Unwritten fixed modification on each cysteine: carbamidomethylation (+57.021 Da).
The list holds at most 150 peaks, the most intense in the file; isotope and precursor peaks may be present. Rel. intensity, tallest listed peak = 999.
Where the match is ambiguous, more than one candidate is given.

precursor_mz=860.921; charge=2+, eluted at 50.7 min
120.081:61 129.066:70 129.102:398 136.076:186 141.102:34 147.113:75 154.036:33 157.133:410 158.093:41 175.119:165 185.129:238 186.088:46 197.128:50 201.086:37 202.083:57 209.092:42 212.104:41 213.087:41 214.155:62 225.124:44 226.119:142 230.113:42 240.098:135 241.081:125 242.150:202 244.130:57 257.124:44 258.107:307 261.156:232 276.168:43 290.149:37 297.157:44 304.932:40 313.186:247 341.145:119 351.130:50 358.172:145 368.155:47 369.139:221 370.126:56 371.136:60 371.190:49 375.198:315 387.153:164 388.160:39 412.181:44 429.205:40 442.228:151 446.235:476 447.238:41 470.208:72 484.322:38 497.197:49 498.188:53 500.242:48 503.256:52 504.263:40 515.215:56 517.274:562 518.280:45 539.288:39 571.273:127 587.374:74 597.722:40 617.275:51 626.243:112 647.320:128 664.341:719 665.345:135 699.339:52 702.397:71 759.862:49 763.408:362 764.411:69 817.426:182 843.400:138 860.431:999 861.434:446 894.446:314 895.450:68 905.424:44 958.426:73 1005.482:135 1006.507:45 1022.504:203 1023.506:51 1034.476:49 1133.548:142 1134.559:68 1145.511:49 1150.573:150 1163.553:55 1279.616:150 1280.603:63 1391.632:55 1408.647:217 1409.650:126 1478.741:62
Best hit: ALQEEQQMVFAANNK
Confidence: 99%
Next best: nothing close
Mods: none
Molecular formula: C73H117N21O25S
Backbone bonds with an ion: 13 of 14
From protein: Uncharacterized protein (DPMN_088340, A0A9D4QX75)
Species: Dreissena polymorpha
Measured neutral mass: 1719.827 Da
Stretches of unproven order: A1-L2
Assignments:
120.081  Imm-F
129.102  y1-H2O
147.113  y1
157.133  a2
158.093  AN-CO internal
185.129  b2
186.088  AN internal
214.155  LQ-CO internal
230.113  QE-CO internal
240.098  QE-H2O internal
242.150  LQ internal
244.130  y2-NH3
257.124  QQ internal
258.107  QE internal
261.156  y2
290.149  FAA internal
313.186  b3
358.172  y3-NH3
369.139  QEE-H2O internal
371.190  LQE internal
375.198  y3
387.153  QEE internal
388.160  QEE internal M+1
429.205  y4-NH3
442.228  b4
446.235  y4
447.238  y4 M+1
500.242  y5-NH3
517.274  y5
518.280  y5 M+1
571.273  b5
647.320  y6-NH3
664.341  y6
665.345  y6 M+1
699.339  b6
759.862  y13-H2O++
763.408  y7
764.411  y7 M+1
894.446  y8
895.450  y8 M+1
958.426  b8
1005.482  y9-NH3
1022.504  y9
1023.506  y9 M+1
1133.548  y10-NH3
1134.559  y10-NH3 M+1
1150.573  y10
1279.616  y11
1391.632  y12-NH3
1408.647  y12
1409.650  y12 M+1

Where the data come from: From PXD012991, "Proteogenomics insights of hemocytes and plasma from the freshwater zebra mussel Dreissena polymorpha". Species of origin: Dreissena polymorpha. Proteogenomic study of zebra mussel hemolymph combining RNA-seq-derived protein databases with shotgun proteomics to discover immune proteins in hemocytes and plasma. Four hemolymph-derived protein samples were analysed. The peptides come from proteins digested with trypsin. The instrument was Q Exactive.